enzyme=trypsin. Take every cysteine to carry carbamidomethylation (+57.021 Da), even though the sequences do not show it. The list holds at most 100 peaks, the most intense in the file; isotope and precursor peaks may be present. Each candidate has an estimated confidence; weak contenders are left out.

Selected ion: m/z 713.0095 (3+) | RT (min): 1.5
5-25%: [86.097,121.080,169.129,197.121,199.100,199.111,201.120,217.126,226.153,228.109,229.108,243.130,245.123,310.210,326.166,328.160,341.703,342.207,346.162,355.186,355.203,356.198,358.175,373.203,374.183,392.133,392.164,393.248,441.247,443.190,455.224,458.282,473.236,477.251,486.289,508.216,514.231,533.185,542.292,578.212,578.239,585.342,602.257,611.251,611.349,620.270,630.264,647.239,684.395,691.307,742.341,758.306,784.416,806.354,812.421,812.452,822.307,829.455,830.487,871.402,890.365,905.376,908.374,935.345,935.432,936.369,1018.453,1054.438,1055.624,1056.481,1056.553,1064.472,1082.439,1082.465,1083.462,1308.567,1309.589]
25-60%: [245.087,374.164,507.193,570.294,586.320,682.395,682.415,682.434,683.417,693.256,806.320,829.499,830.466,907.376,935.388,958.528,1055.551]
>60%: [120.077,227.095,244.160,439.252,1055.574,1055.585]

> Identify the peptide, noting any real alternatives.
LPM(ox)FDADEFPEFPVIEPK - 99%

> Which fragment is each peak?
244.160 (y2); 1055.574 (y9); 935.388 (b8); 958.528 (y8); 682.415 (y6); 742.341 (b7-CH4SO); 806.354 (b7); 486.289 (y4); 1082.439 (b9); 1018.453 (b9-CH4SO); 373.203 (y3); 691.307 (b6); 602.257 (b5-H2O); 620.270 (b5); 812.452 (y7-NH3); 1308.567 (b11); 226.153 (y2-H2O); 358.175 (b3); 355.203 (y3-H2O); 441.247 (b4-CH4SO); 86.097 (imm(L/I)); 341.703 (y6^2+)

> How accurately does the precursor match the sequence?
The m/z should be 713.0115 in theory, so the error is -2.7 ppm.

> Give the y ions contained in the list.
y2, y3, y4, y6, y8 and y9.

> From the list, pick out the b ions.
b3, b5, b6, b7, b8, b9 and b11.

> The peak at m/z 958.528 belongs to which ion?
The ion y8 gives the peak at m/z 958.528; it corresponds to the last 8 residues (EFPVIEPK), charge 1+.